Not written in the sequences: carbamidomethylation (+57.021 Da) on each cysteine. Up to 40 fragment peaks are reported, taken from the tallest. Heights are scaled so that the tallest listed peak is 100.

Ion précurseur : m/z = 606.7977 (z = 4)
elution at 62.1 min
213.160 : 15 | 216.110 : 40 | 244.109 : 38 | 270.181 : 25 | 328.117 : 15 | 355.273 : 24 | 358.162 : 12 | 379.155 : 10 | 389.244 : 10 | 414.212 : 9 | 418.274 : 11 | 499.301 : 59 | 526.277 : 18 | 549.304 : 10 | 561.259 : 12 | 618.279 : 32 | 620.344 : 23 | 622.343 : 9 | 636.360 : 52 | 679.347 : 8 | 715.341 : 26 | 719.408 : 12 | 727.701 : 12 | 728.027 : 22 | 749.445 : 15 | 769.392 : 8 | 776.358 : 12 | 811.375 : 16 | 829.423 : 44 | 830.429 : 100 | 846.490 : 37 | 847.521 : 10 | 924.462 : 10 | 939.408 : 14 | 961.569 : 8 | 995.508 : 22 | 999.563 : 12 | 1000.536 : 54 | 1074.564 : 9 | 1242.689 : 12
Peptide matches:
1) GWYSQWMKDPANNPIHPNLR	strong, 90%
Modifications: none; Cleavages seen: 8 of 19; Protein's organism: Oncorhynchus mykiss; Residues whose order the peaks leave open: G1-W2, Y3-K8, P10-A11, P17-R20
Assignments: y4 (499.30) | y5 (636.36) | a2 (216.11) | b2 (244.11) | y7 (846.49) | y6 (749.45) | y18^3 (727.70) | y11 (1242.69) | y9 (1074.56) | y12^2 (679.35)

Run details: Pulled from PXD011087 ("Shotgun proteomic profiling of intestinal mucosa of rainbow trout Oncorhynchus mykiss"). The biological material was derived from Oncorhynchus mykiss. Sample conditions: material: posterior intestinal mucosa; treatment: Yersinia ruckeri biotype 1 (CSF007-82) bath exposure; time: 3 days post exposure; extract: FASP tryptic digest. Protease: trypsin. The experiment used TripleTOF 5600 as its mass spectrometer.